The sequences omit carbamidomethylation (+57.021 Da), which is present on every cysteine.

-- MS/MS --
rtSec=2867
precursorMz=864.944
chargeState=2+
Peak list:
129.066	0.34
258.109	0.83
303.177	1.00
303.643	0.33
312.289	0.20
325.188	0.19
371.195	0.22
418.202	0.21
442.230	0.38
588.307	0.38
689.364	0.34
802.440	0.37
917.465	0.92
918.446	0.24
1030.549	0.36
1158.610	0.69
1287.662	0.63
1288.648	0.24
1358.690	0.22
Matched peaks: y2 +QR 303.177, y3 +D 418.202, y5 +GL 588.307, y6 +T 689.364, y7 +L 802.440, y8 +D 917.465, y9 +L 1030.549, y10 +Q 1158.610, y11 +E 1287.662, y12 +A 1358.690, b2 +GA 129.066, b3 +E 258.109, b4 +L 371.195, b5 +A 442.230
Top candidate: GAELAEQLDLTGLDQR (secure)
PTMs: none | Elemental formula: C72H121N21O28 | Monoisotopic mass: 1727.8690 Da | Explained intensity: 85% | Measured neutral mass: 1727.873 Da

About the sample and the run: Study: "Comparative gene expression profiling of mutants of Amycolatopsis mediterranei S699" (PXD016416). The sample was sourced from Amycolatopsis mediterranei S699. Sample details: material: cells. Protein cleavage by trypsin. The data come from Q Exactive.